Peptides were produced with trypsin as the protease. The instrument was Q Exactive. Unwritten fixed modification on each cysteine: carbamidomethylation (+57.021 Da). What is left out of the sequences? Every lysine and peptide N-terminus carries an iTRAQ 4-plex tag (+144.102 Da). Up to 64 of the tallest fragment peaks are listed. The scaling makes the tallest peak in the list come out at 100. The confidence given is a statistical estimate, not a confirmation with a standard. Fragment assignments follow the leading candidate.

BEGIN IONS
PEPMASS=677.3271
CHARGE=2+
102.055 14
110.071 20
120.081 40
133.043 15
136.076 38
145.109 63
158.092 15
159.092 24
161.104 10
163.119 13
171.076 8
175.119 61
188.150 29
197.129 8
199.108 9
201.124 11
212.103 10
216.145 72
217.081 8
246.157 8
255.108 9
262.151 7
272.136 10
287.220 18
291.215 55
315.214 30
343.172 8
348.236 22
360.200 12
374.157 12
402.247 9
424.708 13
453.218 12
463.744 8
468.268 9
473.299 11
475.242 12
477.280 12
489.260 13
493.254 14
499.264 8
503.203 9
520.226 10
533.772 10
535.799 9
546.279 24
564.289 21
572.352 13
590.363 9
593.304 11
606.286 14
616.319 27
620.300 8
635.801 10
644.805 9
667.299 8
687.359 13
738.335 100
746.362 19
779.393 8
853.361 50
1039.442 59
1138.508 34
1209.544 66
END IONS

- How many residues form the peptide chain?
  Peptide length = 10 residues.

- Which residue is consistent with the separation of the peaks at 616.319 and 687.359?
  Here the gap is 71.040, a match for alanine (A) with its residue mass of 71.037.

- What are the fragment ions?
  120.08 F immonium; 133.04 C(cam) immonium; 145.11 cleaved tag; 158.09 y1-NH3; 159.09 W immonium; 175.12 y1; 188.15 a1; 216.15 b1; 272.14 y2-NH3; 287.22 a2; 315.21 b2; 343.17 y3-NH3; 360.20 y3; 473.30 a3; 503.20 y4-NH3; 520.23 y4; 616.32 b4; 667.30 y5; 687.36 b5; 738.34 y6; 853.36 y7; 1039.44 y8; 1138.51 y9

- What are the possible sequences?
  1. AVWDAFCANR - 0.99